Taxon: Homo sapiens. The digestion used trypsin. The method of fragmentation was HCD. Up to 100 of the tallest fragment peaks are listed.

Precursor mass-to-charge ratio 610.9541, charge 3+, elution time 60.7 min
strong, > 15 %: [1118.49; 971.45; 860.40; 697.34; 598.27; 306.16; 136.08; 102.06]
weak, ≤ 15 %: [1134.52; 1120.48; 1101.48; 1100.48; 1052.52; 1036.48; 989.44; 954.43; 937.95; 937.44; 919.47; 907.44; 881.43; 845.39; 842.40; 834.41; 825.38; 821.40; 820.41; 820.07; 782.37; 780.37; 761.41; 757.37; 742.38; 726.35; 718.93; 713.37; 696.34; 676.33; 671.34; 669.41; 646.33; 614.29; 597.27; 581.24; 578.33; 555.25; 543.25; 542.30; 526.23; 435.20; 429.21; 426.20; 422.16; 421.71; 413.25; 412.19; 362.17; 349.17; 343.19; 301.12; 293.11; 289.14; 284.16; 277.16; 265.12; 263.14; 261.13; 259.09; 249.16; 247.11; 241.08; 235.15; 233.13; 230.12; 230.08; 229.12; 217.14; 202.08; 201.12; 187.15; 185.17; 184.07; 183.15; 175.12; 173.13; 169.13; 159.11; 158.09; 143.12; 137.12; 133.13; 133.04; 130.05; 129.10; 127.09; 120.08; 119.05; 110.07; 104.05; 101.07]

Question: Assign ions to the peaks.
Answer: {"175.12": "y1", "306.16": "y2", "435.20": "y3", "598.27": "y4", "697.34": "y5", "349.17": "y5^2+", "860.40": "y6", "989.44": "y7", "1118.49": "y8", "230.08": "b2", "301.12": "b3", "429.21": "b4", "543.25": "b5", "614.29": "b6", "713.37": "b7", "842.40": "b8", "421.71": "b8^2+", "971.45": "b9", "1134.52": "b10", "158.09": "y1-NH3", "289.14": "y2-NH3", "581.24": "y4-NH3", "1100.48": "y8-H2O", "412.19": "b4-NH3", "526.23": "b5-NH3", "597.27": "b6-NH3", "696.34": "b7-NH3", "825.38": "b8-NH3", "954.43": "b9-NH3", "202.08": "a2", "201.12": "int. VE-CO", "229.12": "int. VE", "235.15": "int. YV-CO", "241.08": "int. EE-H2O", "259.09": "int. EE", "263.14": "int. YV", "265.12": "int. EY-CO", "293.11": "int. EY", "413.25": "int. KNAV", "422.16": "int. EEY", "555.25": "int. EYVY", "102.06": "E immonium", "104.05": "M immonium", "136.08": "Y immonium"}

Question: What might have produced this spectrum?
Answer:
* NDAKNAVEEYVYEMR (confidence 99%)